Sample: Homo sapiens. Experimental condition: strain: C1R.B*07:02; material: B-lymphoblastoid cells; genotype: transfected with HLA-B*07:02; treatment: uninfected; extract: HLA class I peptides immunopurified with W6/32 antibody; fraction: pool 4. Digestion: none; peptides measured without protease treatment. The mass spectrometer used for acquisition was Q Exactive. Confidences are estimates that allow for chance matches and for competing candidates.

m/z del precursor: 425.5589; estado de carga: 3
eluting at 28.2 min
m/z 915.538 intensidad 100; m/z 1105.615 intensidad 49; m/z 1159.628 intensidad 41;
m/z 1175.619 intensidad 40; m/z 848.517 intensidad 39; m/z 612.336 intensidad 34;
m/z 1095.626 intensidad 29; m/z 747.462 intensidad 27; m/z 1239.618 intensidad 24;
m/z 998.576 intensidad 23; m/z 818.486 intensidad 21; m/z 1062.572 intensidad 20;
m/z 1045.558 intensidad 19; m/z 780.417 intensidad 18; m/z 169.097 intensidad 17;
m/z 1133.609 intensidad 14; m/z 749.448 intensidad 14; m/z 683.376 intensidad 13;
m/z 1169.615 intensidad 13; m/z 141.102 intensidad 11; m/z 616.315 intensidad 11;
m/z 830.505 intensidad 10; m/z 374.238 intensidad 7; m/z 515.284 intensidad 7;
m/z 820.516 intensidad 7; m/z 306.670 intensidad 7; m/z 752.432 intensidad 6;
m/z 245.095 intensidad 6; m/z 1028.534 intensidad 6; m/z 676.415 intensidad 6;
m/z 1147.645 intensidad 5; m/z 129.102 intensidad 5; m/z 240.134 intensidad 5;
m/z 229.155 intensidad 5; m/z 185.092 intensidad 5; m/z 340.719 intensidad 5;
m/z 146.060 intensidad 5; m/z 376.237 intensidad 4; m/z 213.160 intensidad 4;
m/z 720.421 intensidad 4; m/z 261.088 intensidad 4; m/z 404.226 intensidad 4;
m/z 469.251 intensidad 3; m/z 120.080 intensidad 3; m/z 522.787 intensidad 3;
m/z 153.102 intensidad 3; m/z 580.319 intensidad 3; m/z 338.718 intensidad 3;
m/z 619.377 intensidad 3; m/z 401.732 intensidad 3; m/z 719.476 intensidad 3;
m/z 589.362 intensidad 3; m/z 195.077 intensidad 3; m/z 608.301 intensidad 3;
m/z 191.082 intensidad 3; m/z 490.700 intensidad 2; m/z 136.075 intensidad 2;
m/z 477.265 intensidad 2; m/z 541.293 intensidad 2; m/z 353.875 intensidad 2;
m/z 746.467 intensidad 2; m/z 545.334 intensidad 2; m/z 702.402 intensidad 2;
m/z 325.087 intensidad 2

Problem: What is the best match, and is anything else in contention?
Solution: DPM(+15.99)PAAKRYPL (confidence 0.99)

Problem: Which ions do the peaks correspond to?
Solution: 136.08: imm Y, 185.09: a2, 195.08: b2-H2O, 229.16: y2, 240.13: internal PAA, 404.23: prec-CH4SO+++, 580.32: y10++, 676.42: y5, 747.46: y6, 818.49: y7, 915.54: y8, 998.58: y9-CH4SO, 1045.56: y9-NH3, 1062.57: y9, 1095.63: y10-CH4SO, 1159.63: y10

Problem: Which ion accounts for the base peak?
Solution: The peak at m/z 915.538 comes from y8, that is, the last 8 residues (PAAKRYPL), charge 1+.

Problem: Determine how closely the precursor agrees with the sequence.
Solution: Referenced to the computed m/z of 425.5569, the error is +4.7 ppm.